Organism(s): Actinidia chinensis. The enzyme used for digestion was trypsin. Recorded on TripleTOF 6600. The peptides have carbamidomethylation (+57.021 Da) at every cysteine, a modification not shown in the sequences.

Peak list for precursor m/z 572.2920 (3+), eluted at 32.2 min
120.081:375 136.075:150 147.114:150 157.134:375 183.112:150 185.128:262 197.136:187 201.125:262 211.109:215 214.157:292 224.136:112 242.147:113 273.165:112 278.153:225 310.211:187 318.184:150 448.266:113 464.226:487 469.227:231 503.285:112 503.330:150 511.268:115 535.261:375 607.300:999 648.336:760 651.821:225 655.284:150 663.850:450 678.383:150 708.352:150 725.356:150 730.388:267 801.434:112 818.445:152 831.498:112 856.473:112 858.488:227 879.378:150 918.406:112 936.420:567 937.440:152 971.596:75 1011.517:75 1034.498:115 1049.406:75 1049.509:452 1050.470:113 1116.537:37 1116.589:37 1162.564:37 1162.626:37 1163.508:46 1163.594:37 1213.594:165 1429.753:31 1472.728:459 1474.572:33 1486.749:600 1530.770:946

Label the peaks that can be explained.
y1 147.114
a2 201.125
b2-H2O 211.109
y2 278.153
y4 464.226
LMHS internal 469.227
y5 535.261
y6 648.336
y12++ 651.821
y13++ 708.352
y8-NH3 801.434
y8 818.445
b9-H2O 936.420
b10-H2O 1049.509
y14 1486.749

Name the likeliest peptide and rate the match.
EVALMHSEGILAGEMK
Probability correct: 0.90
Other possibilities: nothing close